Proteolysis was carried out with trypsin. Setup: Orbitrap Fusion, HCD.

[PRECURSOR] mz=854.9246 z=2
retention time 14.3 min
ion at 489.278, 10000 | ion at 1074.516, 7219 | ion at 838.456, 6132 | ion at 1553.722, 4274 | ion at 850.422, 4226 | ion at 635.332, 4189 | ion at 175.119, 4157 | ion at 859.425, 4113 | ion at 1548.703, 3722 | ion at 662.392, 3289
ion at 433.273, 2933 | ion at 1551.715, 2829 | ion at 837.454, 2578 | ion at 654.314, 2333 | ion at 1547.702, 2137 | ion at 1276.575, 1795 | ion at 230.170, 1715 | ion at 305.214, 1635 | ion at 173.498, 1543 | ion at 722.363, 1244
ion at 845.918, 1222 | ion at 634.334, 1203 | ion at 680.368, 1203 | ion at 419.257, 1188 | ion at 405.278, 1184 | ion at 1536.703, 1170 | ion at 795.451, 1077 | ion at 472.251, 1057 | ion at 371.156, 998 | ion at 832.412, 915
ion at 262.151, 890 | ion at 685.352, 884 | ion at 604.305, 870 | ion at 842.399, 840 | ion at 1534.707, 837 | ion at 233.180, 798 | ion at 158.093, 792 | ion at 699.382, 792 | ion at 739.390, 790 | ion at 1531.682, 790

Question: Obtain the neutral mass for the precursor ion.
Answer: 1707.835 Da. Working: subtract the proton mass 1.00728 from the m/z, then multiply by 2.

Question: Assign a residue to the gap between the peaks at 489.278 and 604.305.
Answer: For a gap of 115.027, the match is aspartate (D), with residue mass 115.027.

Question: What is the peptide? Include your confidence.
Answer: (tmtpro)-QSDSQPASDNLSR, 0.99

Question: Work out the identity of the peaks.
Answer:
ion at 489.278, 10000 y4 | ion at 1074.516, 7219 y10 | ion at 838.456, 6132 none | ion at 1553.722, 4274 none | ion at 850.422, 4226 b5 | ion at 635.332, 4189 b3 | ion at 175.119, 4157 y1 | ion at 859.425, 4113 y8 | ion at 1548.703, 3722 none | ion at 662.392, 3289 none
ion at 433.273, 2933 b1 | ion at 1551.715, 2829 none | ion at 837.454, 2578 none | ion at 654.314, 2333 none | ion at 1547.702, 2137 none | ion at 1276.575, 1795 y12 | ion at 230.170, 1715 none | ion at 305.214, 1635 intact tag | ion at 173.498, 1543 none | ion at 722.363, 1244 b4
ion at 845.918, 1222 precursor-H2O^2+ | ion at 634.334, 1203 none | ion at 680.368, 1203 none | ion at 419.257, 1188 none | ion at 405.278, 1184 a1 | ion at 1536.703, 1170 none | ion at 795.451, 1077 none | ion at 472.251, 1057 y4-NH3 | ion at 371.156, 998 int. PASD | ion at 832.412, 915 b5-H2O
ion at 262.151, 890 y2 | ion at 685.352, 884 none | ion at 604.305, 870 y5 | ion at 842.399, 840 y8-NH3 | ion at 1534.707, 837 none | ion at 233.180, 798 none | ion at 158.093, 792 y1-NH3 | ion at 699.382, 792 none | ion at 739.390, 790 none | ion at 1531.682, 790 none

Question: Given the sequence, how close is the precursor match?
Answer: The theoretical value, m/z 854.9247, yields a relative error of -0.1 ppm.